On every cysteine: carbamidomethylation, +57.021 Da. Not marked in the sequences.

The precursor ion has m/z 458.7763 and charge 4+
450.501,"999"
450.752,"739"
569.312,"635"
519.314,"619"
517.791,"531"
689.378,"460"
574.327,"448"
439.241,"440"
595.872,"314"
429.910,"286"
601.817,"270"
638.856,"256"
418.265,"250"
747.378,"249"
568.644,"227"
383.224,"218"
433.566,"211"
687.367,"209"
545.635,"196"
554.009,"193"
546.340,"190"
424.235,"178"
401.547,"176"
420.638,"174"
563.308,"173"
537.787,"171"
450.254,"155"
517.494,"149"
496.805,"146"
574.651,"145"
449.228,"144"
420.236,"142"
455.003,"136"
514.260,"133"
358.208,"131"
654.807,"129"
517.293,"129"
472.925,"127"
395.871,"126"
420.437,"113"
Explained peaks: nothing assigned
Best hit: unassigned
Neutral mass: 1831.076 Da

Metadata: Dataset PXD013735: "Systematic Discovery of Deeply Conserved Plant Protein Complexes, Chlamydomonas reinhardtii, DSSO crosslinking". The sample derives from Chlamydomonas reinhardtii. The sample: run type: fraction series; strain: UTEX 90; material: whole-cell native extract; treatment: DSSO crosslinking (0.5 mM, 1 hour); extract: size exclusion chromatography fraction of native extract; fraction: SEC fraction 16. Peptides were generated by digestion with chymotrypsin. The spectra come from Orbitrap Fusion Lumos, and fragmentation was by CID.